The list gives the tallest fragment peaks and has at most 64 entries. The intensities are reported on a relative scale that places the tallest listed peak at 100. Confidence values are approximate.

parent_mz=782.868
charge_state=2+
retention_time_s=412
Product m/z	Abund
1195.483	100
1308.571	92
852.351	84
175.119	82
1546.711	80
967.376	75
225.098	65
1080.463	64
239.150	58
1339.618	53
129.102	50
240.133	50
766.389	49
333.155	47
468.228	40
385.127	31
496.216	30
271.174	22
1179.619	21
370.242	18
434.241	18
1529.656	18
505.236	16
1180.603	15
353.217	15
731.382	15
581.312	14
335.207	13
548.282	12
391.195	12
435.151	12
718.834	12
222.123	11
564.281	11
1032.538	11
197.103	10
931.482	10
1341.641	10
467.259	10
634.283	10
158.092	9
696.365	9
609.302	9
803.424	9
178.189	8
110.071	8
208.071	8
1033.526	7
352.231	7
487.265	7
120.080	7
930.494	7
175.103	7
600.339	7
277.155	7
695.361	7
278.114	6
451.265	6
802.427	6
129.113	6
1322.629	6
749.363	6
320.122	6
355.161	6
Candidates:
1. QKIDLDSMENSER [99%]
Modifications: none
Share of listed intensity explained: 47%
Cleavages seen: 10 of 12
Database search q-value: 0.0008
Stretches of unproven order: S7-M8, S11-E12
Explained peaks: y1 +R (175.12); y3 +SE (391.20); y4 +N (505.24); y5 +E (634.28); y7 +SM (852.35); y8 +D (967.38); y9 +L (1080.46); y10 +D (1195.48); y11 +I (1308.57); y12++ +K (718.83); b3 +QKI (370.24); y1-NH3 (158.09); b2-H2O (239.15); b2-NH3 (240.13); b3-H2O (352.23); b3-NH3 (353.22); b4-H2O (467.26); Imm-R (129.11)

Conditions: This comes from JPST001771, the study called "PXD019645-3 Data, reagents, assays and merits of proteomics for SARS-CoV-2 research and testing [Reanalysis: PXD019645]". Sample details: material: cells. For digestion, trypsin was used. The instrument in this experiment was Orbitrap Fusion Lumos.